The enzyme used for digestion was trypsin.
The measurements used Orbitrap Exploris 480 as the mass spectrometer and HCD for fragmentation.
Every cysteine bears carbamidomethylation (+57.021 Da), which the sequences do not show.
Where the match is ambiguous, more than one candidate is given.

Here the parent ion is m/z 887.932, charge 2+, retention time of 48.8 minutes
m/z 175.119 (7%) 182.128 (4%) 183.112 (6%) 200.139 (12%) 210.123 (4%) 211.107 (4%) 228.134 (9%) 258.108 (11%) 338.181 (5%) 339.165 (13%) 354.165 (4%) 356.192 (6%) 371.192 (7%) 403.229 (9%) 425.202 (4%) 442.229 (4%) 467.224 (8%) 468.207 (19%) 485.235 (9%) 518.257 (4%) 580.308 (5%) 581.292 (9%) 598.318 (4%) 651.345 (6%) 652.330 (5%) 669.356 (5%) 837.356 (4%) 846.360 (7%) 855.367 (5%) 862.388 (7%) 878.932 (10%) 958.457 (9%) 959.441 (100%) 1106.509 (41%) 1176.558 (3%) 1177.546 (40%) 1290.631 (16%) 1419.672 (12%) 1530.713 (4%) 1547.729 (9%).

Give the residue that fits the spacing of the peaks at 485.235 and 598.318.
The gap comes to 113.083. The residue that fits is leucine or isoleucine (L/I), residue mass 113.084.

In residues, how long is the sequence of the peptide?
A total of 16 residues.

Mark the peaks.
y1 at 175.119, y3 at 403.229, y4 at 518.257, y8 at 862.388, y9 at 959.441, y10 at 1106.509, y11 at 1177.546, y12 at 1290.631, y13 at 1419.672, y14 at 1547.729, b2 at 228.134, b3 at 356.192, b4 at 485.235, b5 at 598.318, b6 at 669.356, y14-NH3 at 1530.713, b2-H2O at 210.123, b2-NH3 at 211.107, b3-H2O at 338.181, b3-NH3 at 339.165, b4-H2O at 467.224, b4-NH3 at 468.207, b5-H2O at 580.308, b5-NH3 at 581.292, b6-H2O at 651.345, b6-NH3 at 652.330, a2 at 200.139, prec-H2O²⁺ at 878.932, int QE at 258.108, int QEL at 371.192, int QELA at 442.229

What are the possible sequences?
1) QVQELAFPGSAQ[+0.9840]DVER (0.95)

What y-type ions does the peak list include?
y1, y3, y4, y8, y9, y10, y11, y12, y13 and y14.

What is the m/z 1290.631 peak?
m/z 1290.631, ion y12, the last 12 residues (LAFPGSAQDVER), charge 1+.

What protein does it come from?
Beta-conglycinin beta subunit 1 (CG-4, P25974, Glycine max), residues 387 to 402; number of other genes with the same peptide: 4.